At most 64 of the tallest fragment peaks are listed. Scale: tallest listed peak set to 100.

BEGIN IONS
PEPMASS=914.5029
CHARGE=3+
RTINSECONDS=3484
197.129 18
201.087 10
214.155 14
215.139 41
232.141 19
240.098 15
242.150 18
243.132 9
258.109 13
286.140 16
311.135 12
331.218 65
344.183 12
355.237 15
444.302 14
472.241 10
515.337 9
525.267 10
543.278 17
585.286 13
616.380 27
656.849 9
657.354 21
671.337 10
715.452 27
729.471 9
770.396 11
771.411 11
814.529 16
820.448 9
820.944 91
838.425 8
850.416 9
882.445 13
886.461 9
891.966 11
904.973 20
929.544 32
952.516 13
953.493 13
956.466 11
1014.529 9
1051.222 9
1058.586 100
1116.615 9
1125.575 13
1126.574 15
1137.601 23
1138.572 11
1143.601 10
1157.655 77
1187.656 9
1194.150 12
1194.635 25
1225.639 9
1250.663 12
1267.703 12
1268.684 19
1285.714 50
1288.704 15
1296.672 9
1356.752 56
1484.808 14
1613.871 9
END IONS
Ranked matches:
- QLILGDNLDTEKITASYHAGVLTLR	probable, 90%
Calculated monoisotopic mass: 2740.4759 Da
Precursor mass error: +4.0 ppm
Bond coverage: 7 of 24
Residues whose order the peaks leave open: Q1-L2, G5-I13, S16-H18, A19-R25
Fragment annotation: 214.16: a2 | 242.15: b2 | 355.24: b3 | 729.47: y7 | 820.94: y15-H2O²⁺ | 1116.62: y10 | 1137.60: y21²⁺ | 1187.66: y11 | 1194.15: y22²⁺ | 1250.66: y23²⁺ | 1288.70: y12

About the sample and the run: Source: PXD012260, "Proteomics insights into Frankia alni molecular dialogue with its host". Origin (species): Frankia alni ACN14a. Sample details: strain: ACN14a. The digest was prepared with trypsin. Spectra were acquired on Q Exactive.